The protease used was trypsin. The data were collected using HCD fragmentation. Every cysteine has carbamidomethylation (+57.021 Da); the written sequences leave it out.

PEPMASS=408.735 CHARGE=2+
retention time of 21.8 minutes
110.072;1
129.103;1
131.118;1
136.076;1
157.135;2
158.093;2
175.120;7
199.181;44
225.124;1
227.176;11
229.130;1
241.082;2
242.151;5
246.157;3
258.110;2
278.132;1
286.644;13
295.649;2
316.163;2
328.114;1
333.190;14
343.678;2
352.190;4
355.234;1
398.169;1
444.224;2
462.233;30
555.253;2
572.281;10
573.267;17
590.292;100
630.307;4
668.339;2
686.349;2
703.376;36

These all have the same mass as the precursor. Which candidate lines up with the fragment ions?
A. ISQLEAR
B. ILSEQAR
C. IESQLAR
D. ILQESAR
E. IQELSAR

Option D, ILQESAR. Number of matched b and y ions: 4 for A, 7 for B, 4 for C, 10 for D and 6 for E.

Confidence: confident
Ions assigned: 175.120 -> y1, 246.157 -> y2, 333.190 -> y3, 462.233 -> y4, 590.292 -> y5, 295.649 -> y5++, 703.376 -> y6, 352.190 -> y6++, 227.176 -> b2, 355.234 -> b3, 158.093 -> y1-NH3, 229.130 -> y2-NH3, 316.163 -> y3-NH3, 444.224 -> y4-H2O, 572.281 -> y5-H2O, 573.267 -> y5-NH3, 286.644 -> y5-H2O++, 686.349 -> y6-NH3, 343.678 -> y6-NH3++, 199.181 -> a2, 242.151 -> internal LQ, 258.110 -> internal QE